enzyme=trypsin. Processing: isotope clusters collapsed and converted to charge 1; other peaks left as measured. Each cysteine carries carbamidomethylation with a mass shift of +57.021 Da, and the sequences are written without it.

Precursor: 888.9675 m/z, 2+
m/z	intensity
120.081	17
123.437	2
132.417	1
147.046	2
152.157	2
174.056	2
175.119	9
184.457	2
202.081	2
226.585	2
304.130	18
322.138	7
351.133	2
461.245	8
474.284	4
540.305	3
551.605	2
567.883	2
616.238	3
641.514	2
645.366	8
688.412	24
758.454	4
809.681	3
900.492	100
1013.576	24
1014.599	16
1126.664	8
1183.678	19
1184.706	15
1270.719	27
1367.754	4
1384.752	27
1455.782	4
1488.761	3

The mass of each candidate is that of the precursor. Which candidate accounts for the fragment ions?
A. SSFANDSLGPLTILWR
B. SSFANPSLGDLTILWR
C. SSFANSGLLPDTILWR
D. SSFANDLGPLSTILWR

C: SSFANSGLLPDTILWR.

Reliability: 0.99
Annotation:
175.119,y1
474.284,y3
688.412,y5
900.492,y7
1013.576,y8
1126.664,y9
1183.678,y10
1270.719,y11
1384.752,y12
1455.782,y13
322.138,b3
1367.754,y12-NH3
304.130,b3-H2O
202.081,int NS
540.305,int PDTIL
120.081,imm F